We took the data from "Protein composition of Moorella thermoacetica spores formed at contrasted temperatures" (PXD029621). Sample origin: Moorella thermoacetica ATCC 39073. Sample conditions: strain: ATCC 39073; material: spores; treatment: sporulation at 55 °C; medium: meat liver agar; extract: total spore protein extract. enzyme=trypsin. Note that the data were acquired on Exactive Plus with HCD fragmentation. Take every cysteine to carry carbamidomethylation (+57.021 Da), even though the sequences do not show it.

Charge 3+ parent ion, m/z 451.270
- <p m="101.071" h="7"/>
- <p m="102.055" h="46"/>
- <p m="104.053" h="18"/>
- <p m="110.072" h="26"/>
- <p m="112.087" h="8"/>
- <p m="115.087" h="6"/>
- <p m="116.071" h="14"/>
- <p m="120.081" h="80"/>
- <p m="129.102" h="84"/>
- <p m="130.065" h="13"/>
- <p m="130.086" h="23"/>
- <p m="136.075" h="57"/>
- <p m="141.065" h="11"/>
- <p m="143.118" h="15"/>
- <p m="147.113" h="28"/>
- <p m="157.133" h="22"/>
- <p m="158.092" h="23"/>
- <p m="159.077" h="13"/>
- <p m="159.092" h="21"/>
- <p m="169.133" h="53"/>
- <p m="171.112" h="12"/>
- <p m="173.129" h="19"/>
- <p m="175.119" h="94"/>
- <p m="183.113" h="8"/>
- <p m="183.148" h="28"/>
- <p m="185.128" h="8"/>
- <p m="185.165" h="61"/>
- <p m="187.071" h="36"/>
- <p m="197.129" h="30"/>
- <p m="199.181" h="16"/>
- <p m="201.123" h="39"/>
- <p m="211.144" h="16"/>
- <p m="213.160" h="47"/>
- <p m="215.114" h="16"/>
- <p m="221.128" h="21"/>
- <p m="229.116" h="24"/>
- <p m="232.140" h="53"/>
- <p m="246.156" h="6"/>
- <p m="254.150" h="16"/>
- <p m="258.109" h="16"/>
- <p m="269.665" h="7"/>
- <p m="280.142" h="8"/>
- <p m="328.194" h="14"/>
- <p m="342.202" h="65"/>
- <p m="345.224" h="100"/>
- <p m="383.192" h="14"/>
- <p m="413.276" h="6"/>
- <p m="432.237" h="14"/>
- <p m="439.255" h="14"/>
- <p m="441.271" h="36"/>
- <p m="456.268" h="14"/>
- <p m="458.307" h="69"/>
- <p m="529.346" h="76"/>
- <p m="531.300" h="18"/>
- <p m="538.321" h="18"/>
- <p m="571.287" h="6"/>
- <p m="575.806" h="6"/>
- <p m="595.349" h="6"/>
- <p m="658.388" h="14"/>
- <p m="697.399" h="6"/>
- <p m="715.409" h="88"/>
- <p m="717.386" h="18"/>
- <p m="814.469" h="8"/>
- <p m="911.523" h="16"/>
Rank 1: IVEVPVGEALIGR, secure, 99%
Monoisotopic mass: 1350.7871 Da
Precursor neutral mass: 1350.788 Da
Fragment annotation: Imm-E = 102.055, Imm-R-NH3 = 112.087, internal IG-CO = 143.118, internal AL-CO = 157.133, y1-NH3 = 158.092, internal GE-CO = 159.077, internal VP-CO = 169.133, internal IG = 171.112, y1 = 175.119, internal AL = 185.128, a2 = 185.165, internal GE = 187.071, internal VP = 197.129, internal VE-CO = 201.123, b2 = 213.160, y2-NH3 = 215.114, internal VE = 229.116, y2 = 232.140, internal PVG = 254.150, internal GEA = 258.109, y3-NH3 = 328.194, b3 = 342.202, y3 = 345.224, internal PVGE = 383.192, a4 = 413.276, b4 = 441.271, y9^2+ = 456.268, y4 = 458.307, y5 = 529.346, b5 = 538.321, y6 = 658.388, y7-H2O = 697.399, y7 = 715.409, y9 = 911.523